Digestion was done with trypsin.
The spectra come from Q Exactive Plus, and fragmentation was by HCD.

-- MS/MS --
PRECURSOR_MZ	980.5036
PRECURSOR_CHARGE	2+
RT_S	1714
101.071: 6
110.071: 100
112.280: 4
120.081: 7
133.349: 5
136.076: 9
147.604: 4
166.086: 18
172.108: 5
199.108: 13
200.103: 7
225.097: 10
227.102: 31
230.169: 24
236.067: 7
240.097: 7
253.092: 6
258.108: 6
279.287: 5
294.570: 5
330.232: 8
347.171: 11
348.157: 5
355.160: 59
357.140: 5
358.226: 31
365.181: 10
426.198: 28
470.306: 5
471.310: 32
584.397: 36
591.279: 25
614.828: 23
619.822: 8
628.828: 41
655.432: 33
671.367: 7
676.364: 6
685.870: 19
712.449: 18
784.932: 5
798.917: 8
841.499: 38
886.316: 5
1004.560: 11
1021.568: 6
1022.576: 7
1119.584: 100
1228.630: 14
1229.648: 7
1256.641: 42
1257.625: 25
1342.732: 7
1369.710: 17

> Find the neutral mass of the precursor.
The calculation (m/z − 1.00728) × 2 returns 1958.993 Da.

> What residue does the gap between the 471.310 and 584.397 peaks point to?
Gap of 113.087 observed, consistent with residue mass 113.084 for leucine or isoleucine (L/I).

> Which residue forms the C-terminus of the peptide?
F = phenylalanine.

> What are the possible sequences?
(+229.16)-QILAGEYDHLPEQAF - 99%

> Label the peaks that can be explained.
immonium Q 101.071, immonium H 110.071, immonium F 120.081, immonium Y 136.076, y1 166.086, int QA-CO 172.108, int PE-CO 199.108, int QA 200.103, int DH-CO 225.097, int PE 227.102, tag ion 230.169, int EQ-H2O 240.097, int DH 253.092, int EQ 258.108, a1 330.232, y3-H2O 347.171, y3-NH3 348.157, int PEQ 355.160, b1 358.226, y3 365.181, int PEQA 426.198, b2 471.310, b3 584.397, y5 591.279, b9-H2O++ 619.822, b9++ 628.828, b4 655.432, b10-H2O++ 676.364, b5 712.449, b6 841.499, b7 1004.560, b8 1119.584, b9 1256.641, b10 1369.710